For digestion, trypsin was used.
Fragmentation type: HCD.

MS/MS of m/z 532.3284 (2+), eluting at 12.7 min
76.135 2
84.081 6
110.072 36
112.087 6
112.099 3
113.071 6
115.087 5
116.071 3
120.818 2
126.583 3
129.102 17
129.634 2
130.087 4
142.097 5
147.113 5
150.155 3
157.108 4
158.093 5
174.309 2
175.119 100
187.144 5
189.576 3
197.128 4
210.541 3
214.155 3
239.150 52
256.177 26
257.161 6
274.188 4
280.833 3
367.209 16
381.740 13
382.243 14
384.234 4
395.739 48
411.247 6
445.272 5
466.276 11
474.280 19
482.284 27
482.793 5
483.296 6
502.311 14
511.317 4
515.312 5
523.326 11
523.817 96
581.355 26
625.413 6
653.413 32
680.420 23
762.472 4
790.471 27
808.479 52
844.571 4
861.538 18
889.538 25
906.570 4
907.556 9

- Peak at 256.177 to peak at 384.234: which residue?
  The spacing comes out at 128.057. That corresponds to glutamine (Q), residue mass 128.059.

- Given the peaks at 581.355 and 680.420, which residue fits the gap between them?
  Delta = 99.065; match: valine (V) (residue mass 99.068).

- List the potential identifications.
  VRQVVAHVR (confident, 99%)

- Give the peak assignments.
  {"175.12": "y1", "523.82": "precursor-NH3^2", "808.48": "y7", "239.15": "b2-NH3", "395.74": "b7^2", "110.07": "immonium H", "653.41": "b6", "482.28": "y4", "790.47": "b7", "256.18": "b2", "581.36": "y5", "889.54": "b8", "680.42": "y6", "474.28": "y8-NH3^2", "861.54": "a8", "367.21": "b3-NH3", "523.33": "precursor-H2O^2", "466.28": "b4-NH3", "257.16": "y2-NH3", "112.09": "immonium R-NH3", "411.25": "y3", "625.41": "a6", "445.27": "b8^2", "158.09": "y1-NH3", "482.79": "y8^2", "274.19": "y2", "762.47": "a7", "384.23": "b3", "157.11": "y1-H2O"}

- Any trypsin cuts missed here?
  1, located after R2.

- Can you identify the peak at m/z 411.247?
  The annotation at m/z 411.247 is y3, which stands for the last 3 residues (HVR), charge 1+.

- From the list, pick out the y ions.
  y1, y2, y3, y4, y5, y6, y7 and y8.

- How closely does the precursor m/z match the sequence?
  The calculated m/z comes out at 532.3278, for an error of +1.1 ppm.